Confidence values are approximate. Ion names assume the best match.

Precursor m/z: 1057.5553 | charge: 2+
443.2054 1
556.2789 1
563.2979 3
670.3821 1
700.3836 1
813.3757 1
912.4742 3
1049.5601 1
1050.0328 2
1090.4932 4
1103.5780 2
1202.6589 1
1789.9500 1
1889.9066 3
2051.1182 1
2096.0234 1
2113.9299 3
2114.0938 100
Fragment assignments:
y5+ 563.2979
y11+ 1103.5780
y12+ 1202.6589
b4+ 443.2054
b5+ 556.2789
b8+ 813.3757
b9+ 912.4742
Ranking:
  AFSHLEGAVVGEGALIGPYAR (highly likely)
Modified residues: none; Molecular formula: C96H148N26O28; Monoisotopic mass: 2113.0956 Da; Precursor mass error: +0.2 ppm; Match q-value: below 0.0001; Measured neutral mass: 2113.096 Da

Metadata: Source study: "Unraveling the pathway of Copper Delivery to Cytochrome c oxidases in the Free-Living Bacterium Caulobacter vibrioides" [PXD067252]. The sample was taken from Caulobacter vibrioides NA1000. Digested with trypsin. Recorded on timsTOF Pro.